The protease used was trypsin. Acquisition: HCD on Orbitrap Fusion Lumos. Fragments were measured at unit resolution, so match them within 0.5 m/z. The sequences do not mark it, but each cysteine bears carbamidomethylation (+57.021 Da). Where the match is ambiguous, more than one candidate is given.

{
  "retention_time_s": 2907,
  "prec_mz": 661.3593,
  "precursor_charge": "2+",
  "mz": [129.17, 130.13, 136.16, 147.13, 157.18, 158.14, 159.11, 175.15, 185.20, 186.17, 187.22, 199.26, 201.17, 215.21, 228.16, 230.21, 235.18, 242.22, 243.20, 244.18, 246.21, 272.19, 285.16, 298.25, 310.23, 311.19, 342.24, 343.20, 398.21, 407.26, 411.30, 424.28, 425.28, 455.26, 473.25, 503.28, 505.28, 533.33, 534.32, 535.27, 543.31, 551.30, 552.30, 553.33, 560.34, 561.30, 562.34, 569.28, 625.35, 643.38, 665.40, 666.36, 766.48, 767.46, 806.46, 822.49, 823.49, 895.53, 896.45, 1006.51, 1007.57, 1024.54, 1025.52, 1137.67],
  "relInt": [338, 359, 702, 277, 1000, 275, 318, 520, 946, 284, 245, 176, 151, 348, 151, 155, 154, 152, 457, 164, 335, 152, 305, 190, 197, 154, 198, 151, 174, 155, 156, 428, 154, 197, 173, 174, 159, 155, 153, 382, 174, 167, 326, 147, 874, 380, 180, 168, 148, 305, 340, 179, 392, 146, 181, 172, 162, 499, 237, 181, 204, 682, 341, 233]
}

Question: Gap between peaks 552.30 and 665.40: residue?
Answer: A gap of 113.10 fits leucine or isoleucine (L/I), residue mass 113.08.

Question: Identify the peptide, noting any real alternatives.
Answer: ALIEETLQNYK
Assignment confidence: confident

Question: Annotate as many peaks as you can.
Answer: 129.17 -> y1-H2O, 136.16 -> immonium Y, 147.13 -> y1, 157.18 -> a2, 185.20 -> b2, 298.25 -> b3, 310.23 -> y2, 407.26 -> y3-NH3, 424.28 -> y3, 425.28 -> y3 M+1, 552.30 -> y4, 553.33 -> y4 M+1, 569.28 -> y9++, 665.40 -> y5, 666.36 -> y5 M+1, 766.48 -> y6, 767.46 -> y6 M+1, 895.53 -> y7, 896.45 -> y7 M+1, 1006.51 -> y8-H2O, 1024.54 -> y8, 1025.52 -> y8 M+1, 1137.67 -> y9

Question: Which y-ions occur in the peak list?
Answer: y1, y2, y3, y4, y5, y6, y7, y8 and y9.

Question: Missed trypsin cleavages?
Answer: No missed cleavages.

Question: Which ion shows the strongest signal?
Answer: m/z 157.18 is assigned as a2, that is, the first 2 residues (AL), charge 1+, minus CO.

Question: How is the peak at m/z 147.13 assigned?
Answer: m/z 147.13 is labelled y1, which refers to the last residue (K), charge 1+.